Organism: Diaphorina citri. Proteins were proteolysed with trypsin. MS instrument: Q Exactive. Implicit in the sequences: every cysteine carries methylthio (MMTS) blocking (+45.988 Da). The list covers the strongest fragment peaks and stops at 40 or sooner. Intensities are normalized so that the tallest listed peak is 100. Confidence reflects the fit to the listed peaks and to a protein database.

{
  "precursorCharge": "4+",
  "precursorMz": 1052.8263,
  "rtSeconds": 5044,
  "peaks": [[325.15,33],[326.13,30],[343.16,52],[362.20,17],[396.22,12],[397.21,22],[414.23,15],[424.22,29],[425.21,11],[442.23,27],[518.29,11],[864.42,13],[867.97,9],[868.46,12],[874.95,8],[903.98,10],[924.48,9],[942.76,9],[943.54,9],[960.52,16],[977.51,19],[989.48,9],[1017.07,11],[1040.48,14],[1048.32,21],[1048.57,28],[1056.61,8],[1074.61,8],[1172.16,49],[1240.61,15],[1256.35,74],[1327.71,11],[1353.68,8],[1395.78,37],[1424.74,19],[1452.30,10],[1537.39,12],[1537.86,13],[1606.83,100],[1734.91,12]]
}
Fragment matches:
ion	m/z
y3+	362.20
y5+	518.29
y9+	1040.48
y11+	1240.61
y12+	1353.68
y15+	1606.83
y16+	1734.91
y16++	867.97
y22++	1172.16
y26++	1395.78
y27++	1452.30
y29++	1537.39
y36+++	1256.35
y38+++	1327.71
b3+	343.16
b4+	442.23
b3-H2O+	325.15
b3-NH3+	326.13
b4-H2O+	424.22
b4-NH3+	425.21
b17-H2O++	874.95
b18-H2O++	924.48
a4+	414.23
parent-H2O++++	1048.32
parent-NH3++++	1048.57
Candidates:
1. QVDVPSFSGAFGILPNHVPTLAILKPGVITVYETEGVSQK	90%
PTMs: none; Chemical formula: C194H307N47O57; Theoretical neutral mass: 4207.2569 Da; Intensity explained: 77%; Cleavages seen: 14 of 39; Protein's organism: Diaphorina citri